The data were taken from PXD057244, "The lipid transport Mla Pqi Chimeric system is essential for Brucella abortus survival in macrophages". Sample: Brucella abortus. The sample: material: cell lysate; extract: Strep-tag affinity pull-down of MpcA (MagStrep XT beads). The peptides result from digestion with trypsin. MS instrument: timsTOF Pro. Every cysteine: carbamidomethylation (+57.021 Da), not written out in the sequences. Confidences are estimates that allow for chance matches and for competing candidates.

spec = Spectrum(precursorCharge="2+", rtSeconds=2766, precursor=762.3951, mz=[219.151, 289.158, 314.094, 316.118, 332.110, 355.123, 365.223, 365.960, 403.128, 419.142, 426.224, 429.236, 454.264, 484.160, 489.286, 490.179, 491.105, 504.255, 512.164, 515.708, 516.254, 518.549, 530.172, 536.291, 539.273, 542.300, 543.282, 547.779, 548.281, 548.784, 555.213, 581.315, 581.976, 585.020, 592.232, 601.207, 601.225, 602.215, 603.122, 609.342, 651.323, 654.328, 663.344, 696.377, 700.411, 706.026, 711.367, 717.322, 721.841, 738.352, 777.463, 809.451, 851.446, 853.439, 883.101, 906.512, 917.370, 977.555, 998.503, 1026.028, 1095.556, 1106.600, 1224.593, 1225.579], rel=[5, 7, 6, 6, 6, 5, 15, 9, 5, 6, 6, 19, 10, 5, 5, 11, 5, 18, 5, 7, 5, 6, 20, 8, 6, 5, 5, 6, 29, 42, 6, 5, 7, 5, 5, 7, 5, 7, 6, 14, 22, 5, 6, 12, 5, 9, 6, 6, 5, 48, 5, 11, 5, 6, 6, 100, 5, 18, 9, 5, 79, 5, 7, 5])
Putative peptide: SIVEPFLSFSQNR
Match probability: 99%
Monoisotopic mass: 1522.7780 Da; Matched intensity: 34%; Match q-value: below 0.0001; Precursor neutral mass: 1522.776 Da; Order taken from the database: S1-V3, S10-Q11, N12-R13
Peak identities: 289.158 = y2 | 426.224 = y7(2+) | 429.236 = b4 | 504.255 = y4 | 539.273 = y9-H2O(2+) | 548.281 = y9(2+) | 651.323 = y5 | 738.352 = y6 | 851.446 = y7 | 998.503 = y8 | 1095.556 = y9 | 1224.593 = y10
Apparently also in the isolation window: ESSDEAPLSMLAFK (2+), giving 419.142 = b4 | 609.342 = y5 | 696.377 = y6 | 906.512 = y8